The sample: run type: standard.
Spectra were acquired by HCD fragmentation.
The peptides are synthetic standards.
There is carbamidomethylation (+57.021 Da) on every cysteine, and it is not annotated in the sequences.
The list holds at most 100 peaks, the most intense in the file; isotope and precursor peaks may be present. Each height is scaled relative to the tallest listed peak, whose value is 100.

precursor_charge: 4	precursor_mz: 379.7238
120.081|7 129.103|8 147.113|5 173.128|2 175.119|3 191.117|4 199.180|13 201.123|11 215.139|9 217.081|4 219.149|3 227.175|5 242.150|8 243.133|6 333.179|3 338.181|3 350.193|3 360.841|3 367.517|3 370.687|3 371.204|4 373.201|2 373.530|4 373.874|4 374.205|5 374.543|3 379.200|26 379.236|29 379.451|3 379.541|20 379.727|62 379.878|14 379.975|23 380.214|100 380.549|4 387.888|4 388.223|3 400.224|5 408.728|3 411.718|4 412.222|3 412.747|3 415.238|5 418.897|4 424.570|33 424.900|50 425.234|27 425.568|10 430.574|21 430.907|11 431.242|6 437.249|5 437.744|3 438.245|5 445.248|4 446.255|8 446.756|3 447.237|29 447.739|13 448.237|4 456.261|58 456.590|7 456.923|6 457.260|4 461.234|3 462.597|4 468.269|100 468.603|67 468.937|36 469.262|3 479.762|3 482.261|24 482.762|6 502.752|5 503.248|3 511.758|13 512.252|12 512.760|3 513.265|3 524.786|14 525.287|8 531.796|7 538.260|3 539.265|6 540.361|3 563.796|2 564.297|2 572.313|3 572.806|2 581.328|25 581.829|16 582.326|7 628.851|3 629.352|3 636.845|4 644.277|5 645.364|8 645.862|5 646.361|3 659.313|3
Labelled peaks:
mz,ion
147.113,y1
333.179,y3
456.261,y8^2+
524.786,y9^2+
350.193,y9^3+
581.328,y10^2+
387.888,y10^3+
430.574,y11^3+
468.269,y12^3+
227.175,b2
129.103,y1-H2O
636.845,y11-NH3^2+
199.180,a2
379.727,precursor^4+
242.150,int LQ
379.975,precursor^4+ isotope
388.223,y10^3+ isotope
430.907,y11^3+ isotope
431.242,y11^3+ 2nd isotope
468.603,y12^3+ isotope
468.937,y12^3+ 2nd isotope
525.287,y9^2+ isotope
581.829,y10^2+ isotope
582.326,y10^2+ 2nd isotope
Match: ILQIHARTHIGEK, 0.99
Modified residues: none | Calculated mass: 1514.8681 Da | Backbone bonds with an ion: 7 of 12